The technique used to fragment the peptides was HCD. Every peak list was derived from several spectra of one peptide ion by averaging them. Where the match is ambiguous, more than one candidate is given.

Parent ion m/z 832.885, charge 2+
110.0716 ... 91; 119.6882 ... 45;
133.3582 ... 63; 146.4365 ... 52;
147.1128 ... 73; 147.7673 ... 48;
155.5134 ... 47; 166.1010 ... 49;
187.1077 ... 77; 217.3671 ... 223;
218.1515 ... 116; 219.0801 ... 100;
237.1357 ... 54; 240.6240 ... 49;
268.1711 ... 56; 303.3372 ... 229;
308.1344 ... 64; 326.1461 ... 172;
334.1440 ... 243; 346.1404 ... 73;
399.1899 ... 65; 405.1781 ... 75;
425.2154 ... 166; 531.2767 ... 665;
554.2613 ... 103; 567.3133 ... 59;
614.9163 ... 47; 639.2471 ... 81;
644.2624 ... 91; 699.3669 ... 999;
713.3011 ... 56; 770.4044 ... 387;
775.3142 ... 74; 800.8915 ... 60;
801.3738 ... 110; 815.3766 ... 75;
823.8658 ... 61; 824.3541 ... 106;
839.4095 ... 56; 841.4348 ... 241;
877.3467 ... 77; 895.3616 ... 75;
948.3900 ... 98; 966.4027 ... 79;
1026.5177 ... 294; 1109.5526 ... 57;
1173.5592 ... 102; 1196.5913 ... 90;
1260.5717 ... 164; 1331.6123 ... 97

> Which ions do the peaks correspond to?
mz,ion
147.1128,y1+ +K
218.1515,y2+ +A
531.2767,y5+ +PSE
699.3669,y7+ +PA
770.4044,y8+ +A
841.4348,y9+ +A
1026.5177,y11+ +GQ
1173.5592,y12+ +M[Oxidation]
1260.5717,y13+ +S
1331.6123,y14+ +A
187.1077,b2+ +SV
334.1440,b3+ +M[Oxidation]
405.1781,b4+ +A
639.2471,b6+ +SM[Oxidation]
895.3616,b9+ +GQA
966.4027,b10+ +A
1109.5526,y12-CH4SO+
1196.5913,y13-CH4SO+
877.3467,b9-H2O+
948.3900,b10-H2O+
800.8915,p-CH4SO++
823.8658,p-H2O++
219.0801,M[Oxidation]A internal
824.3541,p-H2O++ isotope

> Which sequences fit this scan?
1) SVM[Oxidation]ASM[Oxidation]GQAAPAPSEAK 99%